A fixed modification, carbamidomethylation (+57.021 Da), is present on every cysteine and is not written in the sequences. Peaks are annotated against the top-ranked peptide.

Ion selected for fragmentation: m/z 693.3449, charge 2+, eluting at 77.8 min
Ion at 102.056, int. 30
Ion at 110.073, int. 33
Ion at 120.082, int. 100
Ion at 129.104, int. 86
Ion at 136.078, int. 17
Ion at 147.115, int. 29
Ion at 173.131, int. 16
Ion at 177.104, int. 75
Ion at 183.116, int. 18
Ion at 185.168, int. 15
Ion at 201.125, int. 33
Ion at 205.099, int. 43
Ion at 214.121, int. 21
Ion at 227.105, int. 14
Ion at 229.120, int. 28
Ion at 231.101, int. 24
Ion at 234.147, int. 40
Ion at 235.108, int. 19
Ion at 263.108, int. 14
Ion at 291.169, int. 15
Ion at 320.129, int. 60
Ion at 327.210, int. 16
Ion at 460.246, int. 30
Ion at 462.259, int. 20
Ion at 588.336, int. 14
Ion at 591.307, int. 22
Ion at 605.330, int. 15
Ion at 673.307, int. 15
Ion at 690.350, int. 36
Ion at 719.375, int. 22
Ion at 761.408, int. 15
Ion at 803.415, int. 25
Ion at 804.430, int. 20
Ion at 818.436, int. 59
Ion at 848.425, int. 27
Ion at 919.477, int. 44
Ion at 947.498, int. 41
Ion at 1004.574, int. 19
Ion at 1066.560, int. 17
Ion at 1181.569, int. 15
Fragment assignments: y1+ = 147.115 | y2+ = 234.147 | y4+ = 462.259 | y5+ = 591.307 | y7+ = 761.408 | y8+ = 818.436 | y9+ = 919.477 | y9++ = 460.246 | y10+ = 1066.560 | y11+ = 1181.569 | b2+ = 205.099 | b3+ = 320.129 | y1-H2O+ = 129.104 | a2+ = 177.104 | internal IS-CO = 173.131 | internal IS-H2O = 183.116 | internal IS = 201.125 | internal VE = 229.120 | internal FD = 263.108 | immonium E = 102.056 | immonium F = 120.082
Call: GFDFTGAVEDISK
Estimated confidence: secure
Modifications: none
Calculated mass: 1384.6511 Da
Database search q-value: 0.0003
Observed mass: 1384.675 Da
Cleavage: one end was not made by the enzyme
Stretches of unproven order: G1-F2, A7-V8, D10-I11

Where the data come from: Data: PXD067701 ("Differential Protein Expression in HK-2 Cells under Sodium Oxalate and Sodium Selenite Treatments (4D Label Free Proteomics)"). Organism(s): Homo sapiens. The protease here was trypsin. Which instrument and fragmentation? Q Exactive and HCD.